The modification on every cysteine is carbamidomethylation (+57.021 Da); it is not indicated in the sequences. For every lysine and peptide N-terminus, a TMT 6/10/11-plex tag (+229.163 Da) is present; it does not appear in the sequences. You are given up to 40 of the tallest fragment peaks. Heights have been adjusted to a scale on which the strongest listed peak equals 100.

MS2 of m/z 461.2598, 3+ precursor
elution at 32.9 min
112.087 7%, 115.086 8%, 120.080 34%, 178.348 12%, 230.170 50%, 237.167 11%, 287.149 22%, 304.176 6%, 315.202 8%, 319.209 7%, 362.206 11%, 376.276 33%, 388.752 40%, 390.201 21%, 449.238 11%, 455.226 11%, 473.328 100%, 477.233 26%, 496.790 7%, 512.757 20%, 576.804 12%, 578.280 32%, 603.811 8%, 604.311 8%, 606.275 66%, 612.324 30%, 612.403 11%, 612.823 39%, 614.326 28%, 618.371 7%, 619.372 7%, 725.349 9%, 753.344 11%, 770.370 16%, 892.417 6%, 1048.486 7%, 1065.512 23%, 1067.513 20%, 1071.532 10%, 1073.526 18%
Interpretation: CSEFRPK (firm, 99%)
Mods: only the fixed ones
Formula: C55[13C]8H102N14[15N]2O16S
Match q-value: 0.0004
Peptide ends: one end was not made by the enzyme
Fragment ions:
112.087 7% (immonium R-17), 115.086 8% (n/a), 120.080 34% (immonium F), 178.348 12% (n/a), 230.170 50% (tag ion), 237.167 11% (y2^2+), 287.149 22% (n/a), 304.176 6% (FR internal), 315.202 8% (n/a), 319.209 7% (n/a), 362.206 11% (a1), 376.276 33% (y1), 388.752 40% (y4^2+), 390.201 21% (b1), 449.238 11% (a2), 455.226 11% (b5^2+), 473.328 100% (y2), 477.233 26% (b2), 496.790 7% (y6^2+), 512.757 20% (n/a), 576.804 12% (n/a), 578.280 32% (a3), 603.811 8% (n/a), 604.311 8% (n/a), 606.275 66% (b3), 612.324 30% (n/a), 612.403 11% (y3-17), 612.823 39% (n/a), 614.326 28% (n/a), 618.371 7% (n/a), 619.372 7% (n/a), 725.349 9% (a4), 753.344 11% (b4), 770.370 16% (n/a), 892.417 6% (b5-17), 1048.486 7% (n/a), 1065.512 23% (n/a), 1067.513 20% (n/a), 1071.532 10% (n/a), 1073.526 18% (n/a)

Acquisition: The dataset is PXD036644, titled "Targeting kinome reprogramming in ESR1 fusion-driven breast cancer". Organisms in this study: Homo sapiens and Mus musculus. Experimental condition: material: patient-derived xenograft tumor; clinical group: ER-positive breast cancer; fraction: 04. The enzyme used for digestion was trypsin. The measurements used LTQ Orbitrap as the mass spectrometer and HCD for fragmentation.